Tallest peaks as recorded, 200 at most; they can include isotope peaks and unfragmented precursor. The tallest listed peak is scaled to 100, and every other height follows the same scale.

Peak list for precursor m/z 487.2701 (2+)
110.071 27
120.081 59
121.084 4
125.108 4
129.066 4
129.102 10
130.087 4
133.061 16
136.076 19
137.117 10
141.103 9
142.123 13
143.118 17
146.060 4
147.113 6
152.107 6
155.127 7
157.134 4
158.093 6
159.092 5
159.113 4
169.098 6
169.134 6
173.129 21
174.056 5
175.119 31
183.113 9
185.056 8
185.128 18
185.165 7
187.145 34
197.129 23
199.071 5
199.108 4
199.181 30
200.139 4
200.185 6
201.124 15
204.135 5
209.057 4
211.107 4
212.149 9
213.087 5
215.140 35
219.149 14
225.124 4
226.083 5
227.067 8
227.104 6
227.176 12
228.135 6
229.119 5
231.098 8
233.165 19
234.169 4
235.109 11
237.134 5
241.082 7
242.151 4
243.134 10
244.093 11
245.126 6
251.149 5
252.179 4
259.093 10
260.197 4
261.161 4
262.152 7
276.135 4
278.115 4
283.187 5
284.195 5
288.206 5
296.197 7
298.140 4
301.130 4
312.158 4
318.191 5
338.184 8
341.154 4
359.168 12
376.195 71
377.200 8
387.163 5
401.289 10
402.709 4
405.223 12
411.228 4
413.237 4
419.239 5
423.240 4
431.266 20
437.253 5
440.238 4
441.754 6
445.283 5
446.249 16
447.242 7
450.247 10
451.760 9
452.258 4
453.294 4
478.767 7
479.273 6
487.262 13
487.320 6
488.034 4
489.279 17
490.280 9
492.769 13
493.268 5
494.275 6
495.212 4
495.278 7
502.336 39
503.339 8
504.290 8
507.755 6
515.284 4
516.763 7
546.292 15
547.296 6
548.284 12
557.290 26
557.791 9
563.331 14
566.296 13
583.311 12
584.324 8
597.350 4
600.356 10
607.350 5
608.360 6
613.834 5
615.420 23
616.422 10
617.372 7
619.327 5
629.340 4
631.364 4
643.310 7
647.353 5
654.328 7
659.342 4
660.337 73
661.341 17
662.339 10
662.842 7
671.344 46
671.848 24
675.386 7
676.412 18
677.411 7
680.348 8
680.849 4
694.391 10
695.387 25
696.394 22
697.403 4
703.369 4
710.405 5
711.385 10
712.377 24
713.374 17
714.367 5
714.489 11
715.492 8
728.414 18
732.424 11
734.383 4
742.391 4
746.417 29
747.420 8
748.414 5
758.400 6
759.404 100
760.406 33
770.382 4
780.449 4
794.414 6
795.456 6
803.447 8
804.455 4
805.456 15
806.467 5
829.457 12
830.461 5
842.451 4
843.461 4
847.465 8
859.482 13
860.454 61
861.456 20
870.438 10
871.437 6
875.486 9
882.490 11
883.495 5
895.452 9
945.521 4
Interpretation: LTVNDFVR[Label:13C(6)15N(4)] 99%
Modifications: a heavy SILAC label on R8 | Molecular formula: C37[13C]6H70N8[15N]4O13 | Backbone bonds with an ion: 7 of 7 | Observed mass: 972.526 Da | Order taken from the database: none
Assignments:
imm. F	120.081
imm. F iso1	121.084
y1	185.128
a2	187.145
b2-H2O	197.129
b2	215.140
y2	284.195
b3-H2O	296.197
b4-NH3	411.228
y3	431.266
y4	546.292
y4 iso1	547.296
y5-NH3	643.310
y5	660.337
y5 iso1	661.341
y5 iso2	662.339
y6	759.404
y6 iso1	760.406
y7	860.454
y7 iso1	861.456

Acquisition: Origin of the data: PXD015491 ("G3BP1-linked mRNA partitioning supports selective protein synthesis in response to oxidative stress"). Sample species: Homo sapiens. The study asks how the stress granule nucleator G3BP1 partitions mRNAs and proteins under arsenite-induced oxidative stress in prostate cancer PC-3 cells. For proteomics, APEX proximity labelling compared heavy SILAC cells expressing APEX-G3BP1 with light SILAC cells expressing empty APEX vector, with or without arsenite. Biotinylated proteins were pulled down with streptavidin and the light and heavy samples were mixed per run. The sample: strain: PC-3; material: cells; extract: streptavidin pull-down of APEX-biotinylated proteins; silac mix: light empty-vector APEX control and heavy APEX-G3BP1. Proteins were subjected to digestion with trypsin. Fragmentation: HCD; instrument: Orbitrap Fusion Lumos.